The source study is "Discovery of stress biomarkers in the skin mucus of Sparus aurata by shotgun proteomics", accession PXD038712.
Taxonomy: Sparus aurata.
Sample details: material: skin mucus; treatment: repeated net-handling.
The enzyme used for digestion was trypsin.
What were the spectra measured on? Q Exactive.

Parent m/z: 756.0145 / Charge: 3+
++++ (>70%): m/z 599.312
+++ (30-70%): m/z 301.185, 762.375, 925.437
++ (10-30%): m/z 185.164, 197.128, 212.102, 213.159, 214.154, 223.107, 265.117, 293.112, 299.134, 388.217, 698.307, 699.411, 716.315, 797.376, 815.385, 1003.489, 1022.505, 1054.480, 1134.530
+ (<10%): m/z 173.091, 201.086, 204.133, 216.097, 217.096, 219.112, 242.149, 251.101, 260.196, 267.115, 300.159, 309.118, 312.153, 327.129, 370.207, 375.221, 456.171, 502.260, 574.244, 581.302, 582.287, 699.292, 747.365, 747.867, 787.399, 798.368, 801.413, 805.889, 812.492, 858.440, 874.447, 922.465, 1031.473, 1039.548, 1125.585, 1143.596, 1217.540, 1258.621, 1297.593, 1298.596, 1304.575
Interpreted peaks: 204.133 y2+, 301.185 y3+, 388.217 y4+, 502.260 y5+, 599.312 y6+, 300.159 y6++, 762.375 y7+, 925.437 y8+, 1054.480 y9+, 1217.540 y10+, 1304.575 y11+, 242.149 b2+, 716.315 b7+, 815.385 b8+, 370.207 y4-H2O+, 581.302 y6-H2O+, 582.287 y6-NH3+, 312.153 b3-NH3+, 698.307 b7-H2O+, 699.292 b7-NH3+, 797.376 b8-H2O+, 1031.473 b10-H2O+, 214.154 a2+, 212.102 internal PN, 216.097 internal SQ, 223.107 internal SY-CO, 251.101 internal SY, 265.117 internal YE-CO, 293.112 internal YE, 299.134 internal PNS, 456.171 internal YEY
ID: QISSQDGVFSYEYYPNSPGK
Conf.: 0.99
Not ruled out: n/a
Mods: none | Elemental formula: C102H144N24O35 | Monoisotopic mass: 2265.0226 Da | Intensity explained: 63% | Backbone bonds with an ion: 13 of 19 | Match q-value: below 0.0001 | Protein's organism: Sparus aurata | Measured neutral mass: 2265.022 Da | Residues whose order the peaks leave open: Q1-I2, S3-G7, G19-K20
Probably co-isolated: VLYMEDDDIAVVK (2+, m/z 755.38): 213.159 b2+, 874.447 y8+, 1003.489 y9+, 1134.530 y10+, 1297.593 y11+